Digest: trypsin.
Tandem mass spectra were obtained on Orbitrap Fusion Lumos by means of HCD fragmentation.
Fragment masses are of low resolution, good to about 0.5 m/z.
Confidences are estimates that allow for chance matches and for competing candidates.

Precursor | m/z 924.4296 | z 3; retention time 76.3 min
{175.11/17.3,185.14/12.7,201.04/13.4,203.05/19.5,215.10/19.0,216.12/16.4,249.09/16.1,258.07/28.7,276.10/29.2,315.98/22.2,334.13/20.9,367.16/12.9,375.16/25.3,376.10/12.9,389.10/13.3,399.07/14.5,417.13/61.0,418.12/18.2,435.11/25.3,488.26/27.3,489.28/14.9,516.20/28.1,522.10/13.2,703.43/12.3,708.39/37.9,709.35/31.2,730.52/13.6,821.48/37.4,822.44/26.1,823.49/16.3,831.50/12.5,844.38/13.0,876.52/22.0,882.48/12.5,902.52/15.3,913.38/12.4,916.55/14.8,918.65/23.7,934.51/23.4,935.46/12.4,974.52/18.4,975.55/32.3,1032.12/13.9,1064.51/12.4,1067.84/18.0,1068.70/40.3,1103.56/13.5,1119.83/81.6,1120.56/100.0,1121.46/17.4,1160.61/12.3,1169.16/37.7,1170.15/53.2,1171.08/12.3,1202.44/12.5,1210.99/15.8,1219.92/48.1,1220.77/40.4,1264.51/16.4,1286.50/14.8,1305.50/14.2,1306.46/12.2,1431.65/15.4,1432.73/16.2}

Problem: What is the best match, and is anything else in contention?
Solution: DSMTVCWNRPDSDGGSEIIGYIVEK
Confidence: firm

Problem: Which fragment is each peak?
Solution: 276.10 -> y2 | 375.16 -> y3 | 488.26 -> y4 | 708.39 -> y6 | 821.48 -> y7 | 934.51 -> y8 | 1264.51 -> y12 | 1067.84 -> y19++ | 1119.83 -> y20++ | 1169.16 -> y21++ | 1219.92 -> y22++ | 203.05 -> b2 | 334.13 -> b3 | 435.11 -> b4 | 1305.50 -> b11 | 258.07 -> y2-H2O | 916.55 -> y8-H2O | 315.98 -> b3-H2O | 417.13 -> b4-H2O | 516.20 -> b5-H2O | 175.11 -> a2 | 418.12 -> b4-H2O 13C | 935.46 -> y8 13C | 1306.46 -> b11 13C

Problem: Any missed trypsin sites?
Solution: Count: 0.

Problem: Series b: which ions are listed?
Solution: b2, b3, b4 and b11.

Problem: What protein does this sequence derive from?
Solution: Titin (TTN, Q8WZ42), residues 24760 to 24784.

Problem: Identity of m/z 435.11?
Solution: m/z 435.11 corresponds to b4, i.e. the first 4 residues (DSMT), charge 1+.